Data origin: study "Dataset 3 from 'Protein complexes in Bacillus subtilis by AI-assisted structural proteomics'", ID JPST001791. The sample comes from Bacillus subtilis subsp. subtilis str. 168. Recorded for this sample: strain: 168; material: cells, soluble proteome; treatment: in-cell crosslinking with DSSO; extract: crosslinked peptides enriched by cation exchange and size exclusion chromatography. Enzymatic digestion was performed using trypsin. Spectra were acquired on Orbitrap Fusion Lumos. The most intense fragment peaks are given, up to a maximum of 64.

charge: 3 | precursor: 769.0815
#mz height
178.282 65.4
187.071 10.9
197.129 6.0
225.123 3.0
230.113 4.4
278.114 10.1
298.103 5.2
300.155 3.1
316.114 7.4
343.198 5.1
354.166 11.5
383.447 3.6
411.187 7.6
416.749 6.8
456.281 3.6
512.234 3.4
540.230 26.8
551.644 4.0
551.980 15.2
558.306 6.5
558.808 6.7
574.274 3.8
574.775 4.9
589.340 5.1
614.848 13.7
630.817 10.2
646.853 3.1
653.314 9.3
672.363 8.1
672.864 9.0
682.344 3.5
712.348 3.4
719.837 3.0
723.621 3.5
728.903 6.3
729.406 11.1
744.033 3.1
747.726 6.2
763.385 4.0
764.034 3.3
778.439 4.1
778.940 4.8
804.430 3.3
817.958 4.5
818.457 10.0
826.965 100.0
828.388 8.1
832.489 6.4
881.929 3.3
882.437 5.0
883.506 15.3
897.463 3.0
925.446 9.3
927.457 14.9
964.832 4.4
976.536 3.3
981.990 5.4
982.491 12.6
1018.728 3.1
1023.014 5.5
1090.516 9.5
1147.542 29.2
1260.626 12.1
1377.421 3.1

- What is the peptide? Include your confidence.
  [Gln->pyro-Glu]-QLEGELPVLDLPADHARPPVR (0.99)

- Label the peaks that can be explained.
  832.489 y7; 416.749 y7++; 558.306 y10++; 614.848 y11++; 672.363 y12++; 728.903 y13++; 778.439 y14++; 826.965 y15++; 883.506 y16++; 976.536 y18++; 225.123 b2; 354.166 b3; 411.187 b4; 540.230 b5; 653.314 b6; 817.958 y15-H2O++; 818.457 y15-NH3++; 197.129 a2; 512.234 a5; 187.071 internal EG; 298.103 internal EGE-H2O; 300.155 internal LEG; 316.114 internal EGE; 558.808 y10++ 13C; 672.864 y12++ 13C; 778.940 y14++ 13C